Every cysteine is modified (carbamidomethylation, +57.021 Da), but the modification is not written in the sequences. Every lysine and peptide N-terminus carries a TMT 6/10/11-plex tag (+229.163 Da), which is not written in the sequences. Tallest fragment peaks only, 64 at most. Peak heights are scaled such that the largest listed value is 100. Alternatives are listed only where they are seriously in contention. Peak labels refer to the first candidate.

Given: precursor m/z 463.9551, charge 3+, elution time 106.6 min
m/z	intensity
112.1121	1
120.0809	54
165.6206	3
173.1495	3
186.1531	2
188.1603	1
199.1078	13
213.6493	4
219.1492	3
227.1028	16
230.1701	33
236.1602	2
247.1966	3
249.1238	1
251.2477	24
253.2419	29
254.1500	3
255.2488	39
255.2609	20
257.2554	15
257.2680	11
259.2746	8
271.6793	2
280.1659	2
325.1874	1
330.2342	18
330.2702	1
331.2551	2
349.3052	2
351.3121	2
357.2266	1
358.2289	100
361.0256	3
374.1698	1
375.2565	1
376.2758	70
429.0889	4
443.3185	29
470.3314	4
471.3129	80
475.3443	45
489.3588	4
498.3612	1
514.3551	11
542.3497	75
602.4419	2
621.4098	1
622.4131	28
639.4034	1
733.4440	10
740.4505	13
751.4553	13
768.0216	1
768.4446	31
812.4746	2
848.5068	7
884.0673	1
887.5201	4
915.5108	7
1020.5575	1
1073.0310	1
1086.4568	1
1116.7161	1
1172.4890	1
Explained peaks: 120.0809: F immonium | 199.1078: internal-PE-CO | 227.1028: internal-PE | 230.1701: intact tag | 330.2342: a1 | 358.2289: b1 | 374.1698: internal-PEF | 376.2758: y1 | 443.3185: a2 | 471.3129: b2 | 475.3443: y2 | 514.3551: a3 | 542.3497: b3 | 622.4131: y3 | 639.4034: b4 | 733.4440: y4-H2O | 740.4505: a5 | 751.4553: y4 | 768.4446: b5 | 848.5068: y5 | 887.5201: a6 | 915.5108: b6
Peptide matches:
1. QIAPEFVK, 99%
Matched intensity: 75%; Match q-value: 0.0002; Neutral mass: 1388.843 Da; Order not fixed by the main ion series: none

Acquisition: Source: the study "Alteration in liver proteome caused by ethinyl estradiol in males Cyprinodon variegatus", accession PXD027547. The specimen is from Cyprinodon variegatus. Sample conditions: run type: fraction series; material: liver; sex: male; TMT mix: 5 ethinyl estradiol 100 ng/L pools and 5 solvent control (DMSO) pools; time: 7 days exposure. Cleavage enzyme: trypsin. The instrument used was LTQ Orbitrap Elite.